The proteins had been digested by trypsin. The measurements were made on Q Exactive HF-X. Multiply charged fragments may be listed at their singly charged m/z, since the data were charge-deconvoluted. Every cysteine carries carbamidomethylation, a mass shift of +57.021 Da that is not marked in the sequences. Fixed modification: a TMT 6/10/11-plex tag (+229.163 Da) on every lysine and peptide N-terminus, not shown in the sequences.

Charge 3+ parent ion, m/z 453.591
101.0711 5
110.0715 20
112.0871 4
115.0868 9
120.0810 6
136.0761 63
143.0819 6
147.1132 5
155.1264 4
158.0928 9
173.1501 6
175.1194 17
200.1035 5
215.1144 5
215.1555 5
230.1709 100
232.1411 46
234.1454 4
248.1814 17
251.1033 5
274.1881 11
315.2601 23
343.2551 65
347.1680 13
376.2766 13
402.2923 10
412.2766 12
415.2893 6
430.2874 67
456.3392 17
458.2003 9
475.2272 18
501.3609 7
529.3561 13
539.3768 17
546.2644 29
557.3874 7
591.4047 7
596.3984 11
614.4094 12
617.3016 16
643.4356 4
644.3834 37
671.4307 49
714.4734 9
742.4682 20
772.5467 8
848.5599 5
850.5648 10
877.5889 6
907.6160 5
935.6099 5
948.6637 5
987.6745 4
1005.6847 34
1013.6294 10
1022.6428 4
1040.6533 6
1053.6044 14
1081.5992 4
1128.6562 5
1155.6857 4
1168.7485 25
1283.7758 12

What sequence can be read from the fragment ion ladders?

In neutral form, the 3+ precursor at m/z 453.591 has a mass of 1357.751 Da.

y ladder from the C-terminus, baseline water + proton = 19.018:
y1 175.1194: +156.1016 = R
y2 232.1411: +57.0217 = G
y3 347.1680: +115.0269 = D
y4 475.2272: +128.0592 = Q
y5 546.2644: +71.0372 = A
y6 617.3016: +71.0372 = A
Spacing between the final y ion and MH+: 741.46 = a stretch that the mass alone does not identify

We read the b series from the N-terminus, starting from a proton (1.007):
b1 343.2551: +342.2478 = L/I with the terminal +229.16
b2 456.3392: +113.0841 = L/I
b3 557.3874: +101.0482 = T
b4 614.4094: +57.0220 = G
b5 671.4307: +57.0213 = G
b6 742.4682: +71.0375 = A

Calculated mass 1357.752 Da; matched peptide IITGGAAAQDGR. Note that the steps do not separate L from I.

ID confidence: 99%
Annotation: 175.12 y1, 232.14 y2, 347.17 y3, 475.23 y4, 546.26 y5, 617.30 y6, 343.26 b1, 456.34 b2, 557.39 b3, 614.41 b4, 671.43 b5, 742.47 b6, 158.09 y1-NH3, 215.11 y2-NH3, 458.20 y4-NH3, 539.38 b3-H2O, 596.40 b4-H2O, 315.26 a1, 643.44 a5, 714.47 a6, 200.10 int GAA, 101.07 Imm-Q, 112.09 Imm-R-NH3, 230.17 tag ion